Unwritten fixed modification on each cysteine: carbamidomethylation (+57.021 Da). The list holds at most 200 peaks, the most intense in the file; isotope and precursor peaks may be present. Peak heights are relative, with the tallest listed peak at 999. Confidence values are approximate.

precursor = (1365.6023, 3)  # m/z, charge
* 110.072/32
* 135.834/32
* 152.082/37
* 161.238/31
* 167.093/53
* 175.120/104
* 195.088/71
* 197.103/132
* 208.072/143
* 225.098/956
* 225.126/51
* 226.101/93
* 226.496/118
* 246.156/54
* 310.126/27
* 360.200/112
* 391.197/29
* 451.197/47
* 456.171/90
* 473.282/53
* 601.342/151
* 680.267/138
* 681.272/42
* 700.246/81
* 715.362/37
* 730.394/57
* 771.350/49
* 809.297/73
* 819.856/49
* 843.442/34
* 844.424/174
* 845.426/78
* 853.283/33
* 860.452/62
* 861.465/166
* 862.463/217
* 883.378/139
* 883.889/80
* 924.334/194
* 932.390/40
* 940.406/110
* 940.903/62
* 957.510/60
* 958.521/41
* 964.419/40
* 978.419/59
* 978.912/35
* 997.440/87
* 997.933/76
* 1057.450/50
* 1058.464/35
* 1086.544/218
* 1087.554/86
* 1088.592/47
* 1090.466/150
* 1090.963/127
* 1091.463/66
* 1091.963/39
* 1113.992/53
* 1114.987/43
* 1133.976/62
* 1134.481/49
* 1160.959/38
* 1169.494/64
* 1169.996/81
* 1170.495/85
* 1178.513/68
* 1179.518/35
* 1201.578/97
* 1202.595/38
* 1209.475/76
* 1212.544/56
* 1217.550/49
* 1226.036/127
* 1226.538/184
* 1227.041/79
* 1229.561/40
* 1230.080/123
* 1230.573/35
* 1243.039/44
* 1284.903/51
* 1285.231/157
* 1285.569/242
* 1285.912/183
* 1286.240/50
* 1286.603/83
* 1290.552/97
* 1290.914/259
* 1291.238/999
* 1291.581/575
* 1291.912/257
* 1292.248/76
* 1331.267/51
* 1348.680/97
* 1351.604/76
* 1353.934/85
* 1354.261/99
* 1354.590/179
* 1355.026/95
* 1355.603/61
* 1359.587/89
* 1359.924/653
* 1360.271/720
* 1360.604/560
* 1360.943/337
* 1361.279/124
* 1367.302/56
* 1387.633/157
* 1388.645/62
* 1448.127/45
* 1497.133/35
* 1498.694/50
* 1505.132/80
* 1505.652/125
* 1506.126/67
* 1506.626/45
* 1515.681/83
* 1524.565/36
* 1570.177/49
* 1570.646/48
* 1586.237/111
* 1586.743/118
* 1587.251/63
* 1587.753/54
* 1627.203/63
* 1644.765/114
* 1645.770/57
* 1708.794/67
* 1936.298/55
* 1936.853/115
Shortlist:
1. SHPENDEDREGEELKNNGESAIEQGEDEINEQLNAR: near certain, 99%
Molecular formula: C163H256N52O72
Mass error: -2.9 ppm
Explained intensity: 58%
Bonds covered: 27 of 35
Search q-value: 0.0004
Observed mass: 4093.785 Da
Residues the ladder does not order: S1-H2, P3-E4, N5-D6, R9-E10, G11-E13, G18-E19, G25-E26
Peak assignments: 110.072 imm H, 175.120 y(1), 197.103 a(2), 225.098 b(2), 226.101 b(2) 13C, 246.156 y(2), 360.200 y(3), 451.197 b(4), 456.171 int. PEND, 473.282 y(4), 601.342 y(5), 680.267 b(6), 681.272 b(6) 13C, 700.246 int. PENDED, 730.394 y(6), 809.297 b(7), 844.424 y(7), 845.426 y(7) 13C, 883.378 b(15)++, 924.334 b(8), 940.406 b(16)++, 940.903 b(16)++ 13C, 957.510 y(8), 958.521 y(8) 13C, 997.440 b(17)++, 997.933 b(17)++ 13C, 1086.544 y(9), 1087.554 y(9) 13C, 1090.466 b(19)++, 1090.963 b(19)++ 13C, 1091.463 b(19)++ 13C2, 1091.963 b(19)++ 13C3, 1133.976 b(20)++, 1134.481 b(20)++ 13C, 1160.959 b(21)-NH3++, 1169.494 b(21)++, 1169.996 b(21)++ 13C, 1170.495 b(21)++ 13C2, 1201.578 y(10), 1209.475 b(10), 1226.036 b(22)++, 1226.538 b(22)++ 13C, 1227.041 b(22)++ 13C2, 1229.561 y(22)++, 1290.552 b(23)++, 1290.914 y(34)+++, 1291.238 y(34)+++ 13C, 1291.581 y(34)+++ 13C2, 1291.912 y(34)+++ 13C3, 1359.587 p-H2O+++, 1359.924 p-NH3+++, 1387.633 y(12), 1388.645 y(12) 13C, 1498.694 y(13)-NH3, 1505.132 b(27)++, 1515.681 y(13), 1524.565 b(13), 1586.237 y(28)++, 1586.743 y(28)++ 13C, 1587.251 y(28)++ 13C2, 1587.753 y(28)++ 13C3, 1644.765 y(14), 1645.770 y(14) 13C

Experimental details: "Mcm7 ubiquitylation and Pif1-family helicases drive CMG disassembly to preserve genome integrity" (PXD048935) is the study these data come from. Sample origin: Saccharomyces cerevisiae. Sample details: strain: W303 background; material: cell extract immunoprecipitate; time: mid S-phase; extract: IgG immunoprecipitation, gel lane cut into 40 slices. Protein cleavage by trypsin. Data were collected on Orbitrap Exploris 480.